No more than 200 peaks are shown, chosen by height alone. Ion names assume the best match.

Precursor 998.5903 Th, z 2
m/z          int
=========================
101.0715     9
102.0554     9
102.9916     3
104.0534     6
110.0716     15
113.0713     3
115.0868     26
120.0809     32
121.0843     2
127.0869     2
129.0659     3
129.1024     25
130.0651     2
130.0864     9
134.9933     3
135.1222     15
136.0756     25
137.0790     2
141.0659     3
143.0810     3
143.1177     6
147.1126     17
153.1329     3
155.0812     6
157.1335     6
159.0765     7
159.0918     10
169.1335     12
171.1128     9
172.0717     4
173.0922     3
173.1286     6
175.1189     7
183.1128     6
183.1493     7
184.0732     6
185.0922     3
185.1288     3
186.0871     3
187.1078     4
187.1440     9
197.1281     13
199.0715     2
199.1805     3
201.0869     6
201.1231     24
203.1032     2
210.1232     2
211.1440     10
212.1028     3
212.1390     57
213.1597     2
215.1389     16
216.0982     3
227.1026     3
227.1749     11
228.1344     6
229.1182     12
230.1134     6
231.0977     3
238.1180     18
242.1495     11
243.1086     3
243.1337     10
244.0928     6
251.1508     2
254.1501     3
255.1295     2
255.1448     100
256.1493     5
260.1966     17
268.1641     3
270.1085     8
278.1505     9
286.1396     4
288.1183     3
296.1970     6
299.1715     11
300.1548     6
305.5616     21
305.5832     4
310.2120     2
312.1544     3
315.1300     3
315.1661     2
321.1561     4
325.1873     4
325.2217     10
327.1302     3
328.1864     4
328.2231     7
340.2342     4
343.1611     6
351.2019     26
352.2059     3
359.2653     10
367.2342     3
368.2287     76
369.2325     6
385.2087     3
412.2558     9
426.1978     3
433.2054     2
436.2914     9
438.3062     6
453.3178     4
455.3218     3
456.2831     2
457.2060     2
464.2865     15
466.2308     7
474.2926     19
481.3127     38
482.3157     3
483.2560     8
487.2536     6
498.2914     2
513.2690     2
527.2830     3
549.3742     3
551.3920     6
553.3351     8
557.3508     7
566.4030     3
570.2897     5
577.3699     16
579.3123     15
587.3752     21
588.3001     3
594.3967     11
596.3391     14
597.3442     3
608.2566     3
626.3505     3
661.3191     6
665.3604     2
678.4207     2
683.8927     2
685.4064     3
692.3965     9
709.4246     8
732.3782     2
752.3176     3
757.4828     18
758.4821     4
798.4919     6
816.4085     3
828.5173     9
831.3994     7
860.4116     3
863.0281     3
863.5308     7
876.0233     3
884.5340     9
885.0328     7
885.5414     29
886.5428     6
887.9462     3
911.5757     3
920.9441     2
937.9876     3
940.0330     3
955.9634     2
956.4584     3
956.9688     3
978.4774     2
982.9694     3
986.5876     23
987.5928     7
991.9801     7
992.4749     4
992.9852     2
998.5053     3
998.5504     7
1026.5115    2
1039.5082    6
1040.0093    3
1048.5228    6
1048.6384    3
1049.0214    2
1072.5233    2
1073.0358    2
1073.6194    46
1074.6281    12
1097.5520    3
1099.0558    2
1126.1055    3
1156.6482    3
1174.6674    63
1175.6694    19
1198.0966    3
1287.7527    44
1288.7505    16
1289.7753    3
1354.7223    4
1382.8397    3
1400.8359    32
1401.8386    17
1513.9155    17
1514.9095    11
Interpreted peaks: 147.1126 y1, 260.1966 y2, 359.2653 y3, 474.2926 y4, 587.3752 y5, 757.4828 y7, 828.5173 y8, 885.5414 y9, 986.5876 y10, 1073.6194 y11, 1174.6674 y12, 1287.7527 y13, 1400.8359 y14, 1513.9155 y15, 884.5340 y17^2, 229.1182 b2, 483.2560 b4, 596.3391 b5, 709.4246 b6, 129.1024 y1-H2O, 130.0864 y1-NH3, 456.2831 y4-H2O, 1156.6482 y12-H2O, 876.0233 y17-NH3^2, 466.2308 b4-NH3, 579.3123 b5-NH3, 692.3965 b6-NH3, 201.1231 a2, 186.0871 internal GAG, 212.1028 internal TGA-H2O, 230.1134 internal TGA, 242.1495 internal AGI, 299.1715 internal GAGI, 310.2120 internal LLT-H2O, 328.1864 internal IDV, 328.2231 internal LLT, 368.2287 internal IPR[Deamidated], 481.3127 internal IPR[Deamidated]L, 594.3967 internal PR[Deamidated]LLL, 369.2325 internal IPR[Deamidated] M+1, 482.3157 internal IPR[Deamidated]L M+1, 597.3442 b5 M+1, 758.4821 y7 M+1, 885.0328 y17^2 M+1, 886.5428 y9 M+1, 987.5928 y10 M+1, 1074.6281 y11 M+1, 1175.6694 y12 M+1, 1288.7505 y13 M+1, 1401.8386 y14 M+1, 1514.9095 y15 M+1
Sequence: DIPR[Deamidated]LLLTSTGAGIIDVIK (0.90)
Formula: C90H158N22O28 | Error: +2.2 ppm | Matched intensity: 45% | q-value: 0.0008 | Protein: Chitinase-like protein 3 (Chil3, O35744) | Position in protein: 174-192 | Protein's organism: Mus musculus | Measured neutral mass: 1995.166 Da | Order not fixed by the main ion series: D1-I2, P3-R4, G13-I14

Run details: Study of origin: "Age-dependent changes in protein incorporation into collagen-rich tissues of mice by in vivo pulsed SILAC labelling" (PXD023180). Derived from Mus musculus. Conditions of this sample: treatment: pulsed SILAC heavy lysine diet. Proteolysis was carried out with trypsin. Note that fragmentation was by HCD.